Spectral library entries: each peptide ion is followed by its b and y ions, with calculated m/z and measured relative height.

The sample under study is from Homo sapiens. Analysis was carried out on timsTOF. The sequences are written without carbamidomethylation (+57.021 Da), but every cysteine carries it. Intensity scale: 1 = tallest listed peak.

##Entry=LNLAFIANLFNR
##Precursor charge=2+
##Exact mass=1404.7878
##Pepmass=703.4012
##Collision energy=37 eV
# m/e|Intensity|Annotation
341.218|0.421|b3
412.255|0.386|b4
436.230|0.414|y3
549.314|0.400|y4
663.357|0.622|y5
672.408|0.279|b6
734.394|1.000|y6
847.478|0.536|y7
994.547|0.428|y8
1065.584|0.486|y9
1178.668|0.471|y10
$$$$

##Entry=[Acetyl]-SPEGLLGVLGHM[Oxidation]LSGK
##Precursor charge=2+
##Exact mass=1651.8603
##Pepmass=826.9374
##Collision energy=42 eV
# m/e|Intensity|Annotation
526.251|0.470|b5
639.335|0.650|b6
688.345|0.530|y6
696.356|0.730|b7
795.425|0.460|b8
858.450|0.510|y8
908.509|0.500|b9
957.519|0.110|y9
1014.540|1.000|y10
1102.589|0.760|b11
1127.624|0.450|y11
$$$$

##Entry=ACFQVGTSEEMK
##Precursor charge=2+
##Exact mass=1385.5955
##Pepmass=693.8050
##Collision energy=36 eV
# m/e|Intensity|Annotation
278.153|1.000|y2
379.143|0.936|b3
407.196|0.720|y3
507.202|0.828|b4
536.238|0.753|y4
606.270|0.979|b5
623.271|0.280|y5
663.292|0.527|b6
724.318|0.570|y6
781.340|0.376|y7
880.408|0.764|y8
1008.467|0.538|y9
1155.535|0.957|y10
$$$$

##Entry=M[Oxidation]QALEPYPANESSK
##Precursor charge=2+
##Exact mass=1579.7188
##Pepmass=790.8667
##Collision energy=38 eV
# m/e|Intensity|Annotation
276.101|0.433|b2
321.177|0.386|y3
347.138|0.622|b3
460.222|0.685|b4
564.262|0.599|y5
589.265|1.000|b5
732.352|0.213|y7
992.468|0.402|y9
1234.595|0.181|y11
1305.632|0.646|y12
1347.589|0.331|b12
$$$$

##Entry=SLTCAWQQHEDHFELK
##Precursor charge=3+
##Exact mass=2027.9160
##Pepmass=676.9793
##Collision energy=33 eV
# m/e|Intensity|Annotation
389.239|0.664|y3
533.239|0.450|b5
591.781|0.840|y9^2+
655.810|1.000|y10^2+
673.367|0.359|y5
748.849|0.748|y11^2+
784.368|0.908|y12^2+
788.394|0.191|y6
864.383|0.580|y13^2+
885.370|0.649|b14^2+
914.907|0.969|y14^2+
917.436|0.626|y7
1054.495|0.397|y8
$$$$

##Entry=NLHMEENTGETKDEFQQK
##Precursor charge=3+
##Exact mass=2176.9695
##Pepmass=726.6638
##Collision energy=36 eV
# m/e|Intensity|Annotation
365.193|0.836|b3
485.208|0.336|b8^2+
496.234|0.403|b4
512.259|0.507|y8^2+
550.298|0.149|y4
576.780|0.492|y9^2+
625.276|0.627|b5
655.815|0.657|y11^2+
679.341|0.396|y5
712.836|0.500|y12^2+
750.325|0.291|b13^2+
754.319|0.500|b6
794.368|0.276|y6
814.846|0.522|b14^2+
841.879|0.425|y14^2+
907.399|1.000|y15^2+
922.463|0.373|y7
952.410|0.716|b16^2+
975.929|0.507|y16^2+
1023.511|0.388|y8
1155.474|0.597|b10
1209.575|0.224|y10
$$$$

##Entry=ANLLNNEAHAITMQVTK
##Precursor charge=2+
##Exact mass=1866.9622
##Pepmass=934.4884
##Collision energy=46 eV
# m/e|Intensity|Annotation
186.087|0.362|b2
248.160|0.846|y2
299.171|1.000|b3
347.229|0.530|y3
412.255|0.450|b4
475.287|0.523|y4
526.298|0.631|b5
606.328|0.490|y5
640.341|0.295|b6
707.376|0.973|y6
769.384|0.315|b7
820.460|0.523|y7
840.421|0.282|b8
891.497|0.329|y8
977.480|0.906|b9
1028.556|0.557|y9
1048.517|0.060|b10
1099.593|0.349|y10
1161.601|0.376|b11
1228.635|0.389|y11
1262.649|0.362|b12
1342.678|0.543|y12
1393.689|0.255|b13
1456.721|0.208|y13
1521.748|0.235|b14
$$$$

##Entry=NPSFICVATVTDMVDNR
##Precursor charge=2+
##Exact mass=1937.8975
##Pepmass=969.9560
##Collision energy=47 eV
# m/e|Intensity|Annotation
289.162|0.479|y2
404.189|0.727|y3
446.203|0.537|b4
503.257|0.554|y4
559.287|0.851|b5
634.298|0.380|y5
719.318|0.388|b6
749.325|0.595|y6
818.387|0.471|b7
850.372|0.157|y7
889.424|0.364|b8
949.441|0.587|y8
990.471|0.289|b9
1050.488|0.719|y9
1089.540|0.347|b10
1121.526|1.000|y10
1220.594|0.388|y11
1305.614|0.703|b12
1380.625|0.463|y12
$$$$

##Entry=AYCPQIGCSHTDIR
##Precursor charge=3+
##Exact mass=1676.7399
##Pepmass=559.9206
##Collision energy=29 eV
# m/e|Intensity|Annotation
235.108|0.300|b2
288.203|0.678|y2
364.688|0.367|y6^2+
395.138|0.889|b3
403.230|0.289|y3
473.214|0.567|y8^2+
492.191|0.456|b4
504.278|0.322|y4
529.756|0.367|y9^2+
593.785|0.556|y10^2+
620.250|0.122|b5
638.266|0.128|b11^2+
641.337|0.344|y5
642.312|1.000|y11^2+
722.327|0.628|y12^2+
728.369|0.283|y6
752.321|0.183|b13^2+
803.859|0.428|y13^2+
888.399|0.294|y7
945.421|0.622|y8
1058.505|0.283|y9
1186.563|0.322|y10
$$$$

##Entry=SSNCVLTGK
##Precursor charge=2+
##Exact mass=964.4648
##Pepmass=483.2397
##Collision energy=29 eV
# m/e|Intensity|Annotation
305.182|1.000|y3
418.266|0.717|y4
449.145|0.815|b4
517.334|0.413|y5
548.213|0.533|b5
677.365|0.826|y6
791.408|0.576|y7
$$$$

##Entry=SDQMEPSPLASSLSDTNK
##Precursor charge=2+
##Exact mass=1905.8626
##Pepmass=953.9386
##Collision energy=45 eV
# m/e|Intensity|Annotation
331.125|0.862|b3
462.165|0.670|b4
591.208|1.000|b5
677.346|0.458|y6
764.378|0.458|y7
851.411|0.330|y8
922.448|0.372|y9
1056.467|0.713|b10
1132.584|0.213|y11
$$$$

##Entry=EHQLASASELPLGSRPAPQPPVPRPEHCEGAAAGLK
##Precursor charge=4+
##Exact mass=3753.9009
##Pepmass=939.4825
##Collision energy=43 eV
# m/e|Intensity|Annotation
267.109|1.000|b2
317.218|0.593|y3
395.167|0.546|b3
508.251|0.546|b4
579.289|0.685|b5
666.321|0.204|b6
737.358|0.102|b7
$$$$

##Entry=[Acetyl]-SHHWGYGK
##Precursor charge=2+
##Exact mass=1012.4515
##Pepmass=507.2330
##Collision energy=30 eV
# m/e|Intensity|Annotation
204.134|0.095|y2
267.109|0.316|b2
367.198|0.254|y3
404.168|0.563|b3
424.219|0.704|y4
590.247|0.304|b4
610.298|1.000|y5
647.268|0.766|b5
747.357|0.891|y6
810.332|0.208|b6
867.353|0.130|b7
884.416|0.064|y7
$$$$